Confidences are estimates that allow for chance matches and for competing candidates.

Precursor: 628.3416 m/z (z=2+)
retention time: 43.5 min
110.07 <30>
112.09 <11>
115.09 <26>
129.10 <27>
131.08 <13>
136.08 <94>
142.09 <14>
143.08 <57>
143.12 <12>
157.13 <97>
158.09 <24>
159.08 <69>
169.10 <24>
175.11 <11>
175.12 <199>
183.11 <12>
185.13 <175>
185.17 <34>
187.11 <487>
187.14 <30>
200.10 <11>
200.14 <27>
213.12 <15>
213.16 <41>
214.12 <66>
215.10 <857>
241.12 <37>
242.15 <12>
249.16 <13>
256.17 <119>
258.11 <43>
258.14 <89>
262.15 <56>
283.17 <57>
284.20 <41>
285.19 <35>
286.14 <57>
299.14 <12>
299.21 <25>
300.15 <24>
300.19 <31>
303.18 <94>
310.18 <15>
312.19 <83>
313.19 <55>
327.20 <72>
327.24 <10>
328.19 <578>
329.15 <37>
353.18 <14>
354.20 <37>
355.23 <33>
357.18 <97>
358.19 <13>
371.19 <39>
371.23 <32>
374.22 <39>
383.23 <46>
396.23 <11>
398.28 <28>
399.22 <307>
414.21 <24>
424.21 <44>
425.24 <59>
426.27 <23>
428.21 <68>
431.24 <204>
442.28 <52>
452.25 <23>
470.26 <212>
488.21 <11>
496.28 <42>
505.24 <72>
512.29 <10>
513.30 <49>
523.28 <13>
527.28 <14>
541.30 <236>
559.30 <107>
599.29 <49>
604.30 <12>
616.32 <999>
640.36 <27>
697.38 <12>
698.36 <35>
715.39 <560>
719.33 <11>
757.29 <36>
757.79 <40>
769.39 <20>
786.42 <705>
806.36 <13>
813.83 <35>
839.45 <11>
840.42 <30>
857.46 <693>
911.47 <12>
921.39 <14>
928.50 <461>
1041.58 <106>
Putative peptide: DVLAAAVGQGAQR
Probability: 99%
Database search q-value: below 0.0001
Protein's organism: Paracoccus denitrificans
Measured neutral mass: 1254.669 Da
Residues whose order the peaks leave open: D1-V2
Fragment assignments: 112.09 imm(R-17); 115.09 internal-AA-28; 143.08 internal-AA; 157.13 internal-LA-28; 158.09 y1-17; 175.12 y1; 185.13 internal-LA; 185.17 internal-VL-28; 187.11 a2; 200.10 internal-AQ; 213.16 internal-VL; 214.12 internal-AAA; 215.10 b2; 242.15 internal-AAV; 256.17 internal-LAA; 284.20 internal-VLA; 300.19 a3; 303.18 y2; 310.18 b3-18; 313.19 internal-AAAV; 327.20 internal-LAAA; 328.19 b3; 355.23 internal-VLAA; 371.23 a4; 374.22 y3; 399.22 b4; 414.21 y4-17; 431.24 y4; 452.25 b5-18; 470.26 b5; 513.30 a6; 523.28 b6-18; 541.30 b6; 559.30 y5; 599.29 y6-17; 616.32 y6; 640.36 b7; 697.38 b8; 698.36 y7-17; 715.39 y7; 786.42 y8; 857.46 y9; 911.47 y10-17; 928.50 y10; 1041.58 y11

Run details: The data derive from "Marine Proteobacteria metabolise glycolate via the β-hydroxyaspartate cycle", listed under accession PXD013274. This one is from Paracoccus denitrificans PD1222. Protease used: trypsin. Which instrument? Q Exactive.